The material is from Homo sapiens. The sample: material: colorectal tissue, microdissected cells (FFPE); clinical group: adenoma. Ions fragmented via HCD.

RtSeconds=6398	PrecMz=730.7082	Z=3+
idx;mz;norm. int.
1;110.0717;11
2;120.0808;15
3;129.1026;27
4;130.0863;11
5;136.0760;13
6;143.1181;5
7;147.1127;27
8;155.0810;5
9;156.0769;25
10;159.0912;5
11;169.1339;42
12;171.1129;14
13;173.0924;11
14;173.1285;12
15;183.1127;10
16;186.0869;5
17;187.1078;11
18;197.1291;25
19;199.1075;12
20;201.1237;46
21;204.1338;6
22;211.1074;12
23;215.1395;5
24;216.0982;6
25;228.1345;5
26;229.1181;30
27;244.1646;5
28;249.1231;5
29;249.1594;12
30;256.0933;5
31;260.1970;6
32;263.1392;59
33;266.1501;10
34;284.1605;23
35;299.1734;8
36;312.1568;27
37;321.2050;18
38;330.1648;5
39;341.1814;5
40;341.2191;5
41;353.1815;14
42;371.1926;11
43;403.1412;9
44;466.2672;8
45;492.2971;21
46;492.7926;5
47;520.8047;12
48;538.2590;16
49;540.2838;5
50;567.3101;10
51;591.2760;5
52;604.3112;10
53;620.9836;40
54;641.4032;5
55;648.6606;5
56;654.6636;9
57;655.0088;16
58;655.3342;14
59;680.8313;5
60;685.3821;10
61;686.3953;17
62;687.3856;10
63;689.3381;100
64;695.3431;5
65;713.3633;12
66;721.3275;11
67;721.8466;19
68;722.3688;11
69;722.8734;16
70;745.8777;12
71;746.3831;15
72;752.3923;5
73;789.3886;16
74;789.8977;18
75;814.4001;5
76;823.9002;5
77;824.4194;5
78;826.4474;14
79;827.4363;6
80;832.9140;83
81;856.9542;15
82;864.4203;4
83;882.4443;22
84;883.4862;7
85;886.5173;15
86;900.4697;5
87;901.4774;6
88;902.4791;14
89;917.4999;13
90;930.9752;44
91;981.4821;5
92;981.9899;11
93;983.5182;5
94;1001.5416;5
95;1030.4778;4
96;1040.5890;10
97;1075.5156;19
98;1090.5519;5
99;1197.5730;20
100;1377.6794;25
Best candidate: EVTPVSSIPVETHRALASC[Carbamidomethyl]H (confidence 0.99)
Molecular formula: C93H152N28O31S | Theoretical neutral mass: 2189.0899 Da | Error: +5.9 ppm | Protein match: Endoplasmic reticulum transmembrane helix translocase (ATP13A1, Q9HD20) | Species: Homo sapiens | Neutral mass: 2189.103 Da
Fragment ions: 156.0769 y1, 403.1412 y3, 814.4001 y7, 591.2760 y10²⁺, 1377.6794 y12, 689.3381 y12²⁺, 745.8777 y13²⁺, 789.3886 y14²⁺, 832.9140 y15²⁺, 882.4443 y16²⁺, 930.9752 y17²⁺, 620.9836 y17³⁺, 981.4821 y18²⁺, 654.6636 y18³⁺, 229.1181 b2, 330.1648 b3, 680.8313 y12-NH3²⁺, 823.9002 y15-H2O²⁺, 211.1074 b2-H2O, 312.1568 b3-H2O, 201.1237 a2, 266.1501 PVS-H2O internal, 284.1605 PVS internal, 371.1926 PVSS internal, 110.0717 Imm-H, 746.3831 y13²⁺+i, 981.9899 y18²⁺+i